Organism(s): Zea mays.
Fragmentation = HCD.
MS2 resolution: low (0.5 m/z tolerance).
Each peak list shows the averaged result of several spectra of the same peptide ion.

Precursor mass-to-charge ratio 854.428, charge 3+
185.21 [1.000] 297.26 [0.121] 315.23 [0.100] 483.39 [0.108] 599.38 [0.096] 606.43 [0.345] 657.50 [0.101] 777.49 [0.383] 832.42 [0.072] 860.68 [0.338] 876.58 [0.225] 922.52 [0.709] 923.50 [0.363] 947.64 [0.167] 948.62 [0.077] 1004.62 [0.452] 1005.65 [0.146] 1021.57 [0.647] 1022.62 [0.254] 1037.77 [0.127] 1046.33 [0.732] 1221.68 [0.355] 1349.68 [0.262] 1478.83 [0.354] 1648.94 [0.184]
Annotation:
185.21,a2
1046.33,y21(2+)
922.52,y8
1021.57,y9
923.50,y8 13C
1221.68,y11
1478.83,y13
606.43,y5
860.68,y16(2+)
1349.68,y12
1022.62,y9 13C
1648.94,y15
1037.77,y21-NH3(2+)
Leading candidate: IVEEGGVASAGIEQTVVSNDSESRK - 90%
Formula: C105H177N31O43 | Calculated monoisotopic mass: 2560.2617 Da | Order not fixed by the main ion series: I1-E4, G5-S9, G11-I12, T15-V16, S18-D20, S21-K25